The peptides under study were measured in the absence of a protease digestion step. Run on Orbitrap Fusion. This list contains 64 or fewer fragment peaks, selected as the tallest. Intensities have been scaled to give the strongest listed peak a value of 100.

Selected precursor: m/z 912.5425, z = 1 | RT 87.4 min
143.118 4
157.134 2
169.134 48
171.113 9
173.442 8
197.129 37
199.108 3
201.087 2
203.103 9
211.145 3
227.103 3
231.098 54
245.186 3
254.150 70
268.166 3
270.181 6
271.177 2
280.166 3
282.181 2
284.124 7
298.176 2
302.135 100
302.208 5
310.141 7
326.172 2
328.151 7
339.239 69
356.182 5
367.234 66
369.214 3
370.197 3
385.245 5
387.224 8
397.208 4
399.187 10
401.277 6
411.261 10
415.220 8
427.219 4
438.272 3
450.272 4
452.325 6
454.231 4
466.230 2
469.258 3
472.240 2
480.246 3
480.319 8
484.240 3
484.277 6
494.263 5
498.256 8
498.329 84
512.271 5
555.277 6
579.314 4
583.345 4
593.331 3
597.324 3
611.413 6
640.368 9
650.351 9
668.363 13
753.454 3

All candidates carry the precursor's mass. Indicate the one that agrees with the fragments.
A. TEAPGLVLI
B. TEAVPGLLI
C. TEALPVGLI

Result: C, TEALPVGLI.

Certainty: almost certain
Explained peaks: a2 = 203.103, b2 = 231.098, y2 = 245.186, int. PVG = 254.150, int. VGL = 270.181, int. ALP = 282.181, b3 = 302.135, y3 = 302.208, int. LPVG = 367.234, a4 = 387.224, b4-H2O = 397.208, y4 = 401.277, b4 = 415.220, a5 = 484.277, b5-H2O = 494.263, y5 = 498.329, b5 = 512.271, b6-H2O = 593.331, y6 = 611.413, a7 = 640.368, b7-H2O = 650.351, b7 = 668.363